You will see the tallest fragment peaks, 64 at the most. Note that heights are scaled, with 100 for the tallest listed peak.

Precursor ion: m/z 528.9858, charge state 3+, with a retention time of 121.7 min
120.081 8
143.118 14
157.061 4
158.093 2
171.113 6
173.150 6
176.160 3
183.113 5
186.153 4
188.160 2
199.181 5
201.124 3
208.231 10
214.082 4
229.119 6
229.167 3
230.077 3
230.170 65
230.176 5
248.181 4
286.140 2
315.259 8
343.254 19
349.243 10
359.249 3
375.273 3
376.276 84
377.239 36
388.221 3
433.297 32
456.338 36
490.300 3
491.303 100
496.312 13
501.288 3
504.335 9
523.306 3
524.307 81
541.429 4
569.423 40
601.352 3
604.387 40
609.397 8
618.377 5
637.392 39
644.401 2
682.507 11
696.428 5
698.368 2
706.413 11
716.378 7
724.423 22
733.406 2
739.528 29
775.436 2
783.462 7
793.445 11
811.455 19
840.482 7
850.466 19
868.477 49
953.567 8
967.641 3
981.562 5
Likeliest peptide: [+229.1629]-FFLSSGLIDK[+229.1629]
Probability: 0.99
Formula: C70[13C]8H123N13[15N]2O19
Calculated monoisotopic mass: 1583.9329 Da
Precursor mass error: +1.7 ppm
Cleavages seen: 9 of 9
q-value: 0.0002
From protein: Transmembrane protein 43 (TMEM43, Q9BTV4)
Protein positions: 190-199
Organism: Homo sapiens
Measured neutral mass: 1583.936 Da
Residues whose order the peaks leave open: none
Interpreted peaks:
120.081 8 immonium F
143.118 14 internal GL-CO
157.061 4 unknown
158.093 2 unknown
171.113 6 internal GL
173.150 6 unknown
176.160 3 unknown
183.113 5 internal LS-H2O
186.153 4 unknown
188.160 2 unknown
199.181 5 unknown
201.124 3 internal LS
208.231 10 unknown
214.082 4 unknown
229.119 6 internal ID
229.167 3 unknown
230.077 3 unknown
230.170 65 whole tag
230.176 5 unknown
248.181 4 unknown
286.140 2 unknown
315.259 8 unknown
343.254 19 unknown
349.243 10 a1
359.249 3 y1-NH3
375.273 3 unknown
376.276 84 y1
377.239 36 b1
388.221 3 unknown
433.297 32 unknown
456.338 36 unknown
490.300 3 unknown
491.303 100 y2
496.312 13 a2
501.288 3 unknown
504.335 9 unknown
523.306 3 precursor-NH3+++
524.307 81 b2
541.429 4 unknown
569.423 40 unknown
601.352 3 unknown
604.387 40 y3
609.397 8 a3
618.377 5 unknown
637.392 39 b3
644.401 2 unknown
682.507 11 unknown
696.428 5 a4
698.368 2 unknown
706.413 11 b4-H2O
716.378 7 unknown
724.423 22 b4
733.406 2 unknown
739.528 29 unknown
775.436 2 unknown
783.462 7 a5
793.445 11 b5-H2O
811.455 19 b5
840.482 7 a6
850.466 19 b6-H2O
868.477 49 b6
953.567 8 a7
967.641 3 unknown
981.562 5 b7

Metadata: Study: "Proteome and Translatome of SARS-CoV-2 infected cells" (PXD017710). The sample comes from Homo sapiens. Sample details: run type: fraction series; material: cells; fraction: 8. Proteins were proteolysed with trypsin. Acquisition: HCD on Q Exactive HF.